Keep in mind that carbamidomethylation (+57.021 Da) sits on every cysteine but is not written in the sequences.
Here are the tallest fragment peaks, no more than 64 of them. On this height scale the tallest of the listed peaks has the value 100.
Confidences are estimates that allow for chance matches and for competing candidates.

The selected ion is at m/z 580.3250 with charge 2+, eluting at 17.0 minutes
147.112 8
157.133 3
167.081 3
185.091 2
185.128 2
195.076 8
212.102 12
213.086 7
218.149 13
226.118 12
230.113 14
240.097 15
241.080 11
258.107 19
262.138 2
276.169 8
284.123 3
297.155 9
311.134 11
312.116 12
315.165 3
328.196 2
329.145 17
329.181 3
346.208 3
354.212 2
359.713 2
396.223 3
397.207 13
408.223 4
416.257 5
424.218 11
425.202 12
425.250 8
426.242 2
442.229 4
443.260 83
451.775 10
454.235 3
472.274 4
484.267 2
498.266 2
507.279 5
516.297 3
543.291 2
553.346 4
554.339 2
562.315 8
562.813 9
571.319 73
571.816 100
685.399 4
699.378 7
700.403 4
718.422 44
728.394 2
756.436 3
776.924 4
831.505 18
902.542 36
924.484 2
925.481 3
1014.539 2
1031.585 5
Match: QEALFKPQAK
Reliability: 0.99
Lower-ranked matches: -
PTMs: none
Mass error: -3.7 ppm
Bonds covered: 8 of 9
Stretches of unproven order: F5-K6
Annotated peaks: y1+ = 147.112; y2+ = 218.149; y3+ = 346.208; y4+ = 443.260; y6+ = 718.422; y6++ = 359.713; y7+ = 831.505; y7++ = 416.257; y8+ = 902.542; y8++ = 451.775; y9+ = 1031.585; y9++ = 516.297; b2+ = 258.107; b3+ = 329.145; b4+ = 442.229; y3-H2O+ = 328.196; y3-NH3+ = 329.181; y4-H2O+ = 425.250; b2-H2O+ = 240.097; b2-NH3+ = 241.080; b3-H2O+ = 311.134; b3-NH3+ = 312.116; b4-H2O+ = 424.218; b4-NH3+ = 425.202; b6-H2O+ = 699.378; b8-H2O+ = 924.484; b8-NH3+ = 925.481; b9-H2O++ = 498.266; a2+ = 230.113; precursor-H2O++ = 571.319; precursor-NH3++ = 571.816; int(AL-CO) = 157.133; int(AL) = 185.128; int(PQ) = 226.118; int(FK) = 276.169; int(PQA) = 297.155; int(KPQ) = 354.212

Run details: The sample originates from Homo sapiens. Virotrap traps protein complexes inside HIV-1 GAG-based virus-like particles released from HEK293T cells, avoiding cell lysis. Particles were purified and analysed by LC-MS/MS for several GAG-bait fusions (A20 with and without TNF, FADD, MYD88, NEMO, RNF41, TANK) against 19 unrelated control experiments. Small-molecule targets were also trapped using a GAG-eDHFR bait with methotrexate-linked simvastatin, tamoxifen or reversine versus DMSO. Experimental condition: strain: HEK293T; material: virus-like particles; genotype: GAG-TANK bait. The digesting enzyme was trypsin. The peptide ions were fragmented by HCD.